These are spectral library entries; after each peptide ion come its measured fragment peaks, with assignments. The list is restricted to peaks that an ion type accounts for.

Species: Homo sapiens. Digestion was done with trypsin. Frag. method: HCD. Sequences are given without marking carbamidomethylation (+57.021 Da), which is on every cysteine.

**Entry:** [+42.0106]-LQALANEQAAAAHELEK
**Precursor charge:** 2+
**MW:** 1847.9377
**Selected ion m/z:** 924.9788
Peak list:
101.07 [64] imm Q
128.11 [362] a1
129.10 [90] y1-H2O
147.11 [63] y1
200.10 [81] int QA
256.17 [94] a2
266.15 [221] b2-H2O
276.16 [73] y2
284.16 [620] b2
337.19 [188] b3-H2O
338.17 [36] b3-NH3
355.20 [999] b3
468.28 [306] b4
518.29 [80] y4
539.31 [144] b5
655.34 [168] y5
726.37 [138] y6
797.41 [178] y7
838.92 [150] y16-NH3(2+)
868.45 [185] y8
892.46 [240] b8-H2O
915.97 [135] precursor-H2O(2+)
939.49 [281] y9
1067.55 [211] y10
$$$$
Assignment confidence: near certain

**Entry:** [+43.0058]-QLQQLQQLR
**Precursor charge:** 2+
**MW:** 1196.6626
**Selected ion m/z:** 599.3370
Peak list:
101.07 [229] imm Q
144.08 [275] a1
172.07 [999] b1
175.12 [273] y1
214.15 [49] int LQ-CO
242.15 [156] int LQ
257.12 [83] int QQ
268.13 [101] b2-NH3
285.16 [320] b2
288.20 [157] y2
370.21 [140] int LQQ
396.19 [134] b3-NH3
413.21 [53] b3
416.26 [211] y3
524.25 [53] b4-NH3
527.29 [44] y4-NH3
541.27 [64] b4
544.32 [399] y4
654.36 [47] b5
657.40 [437] y5
768.44 [98] y6-NH3
785.46 [591] y6
896.49 [131] y7-NH3
913.52 [455] y7
1009.58 [39] y8-NH3
1026.60 [513] y8
$$$$
Assignment confidence: near certain

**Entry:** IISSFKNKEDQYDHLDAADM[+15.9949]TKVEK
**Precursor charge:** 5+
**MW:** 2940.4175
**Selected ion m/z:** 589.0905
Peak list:
120.08 [94] imm F
129.10 [616] y1-H2O
130.09 [138] y1-NH3
147.11 [208] y1
199.18 [999] a2
227.17 [188] b2
258.14 [179] y2-H2O
276.16 [204] y2
375.22 [140] y3
433.72 [80] y7(2+)
503.32 [104] y4
604.36 [162] y5
687.34 [93] y12(2+)
687.40 [81] y6-CH4SO
756.01 [111] y19(3+)
802.43 [83] y7-CH4SO
866.43 [92] y7
905.76 [92] y23(3+)
937.46 [111] y8
1059.53 [119] y10-CH4SO
1123.53 [135] y10
$$$$
Assignment confidence: near certain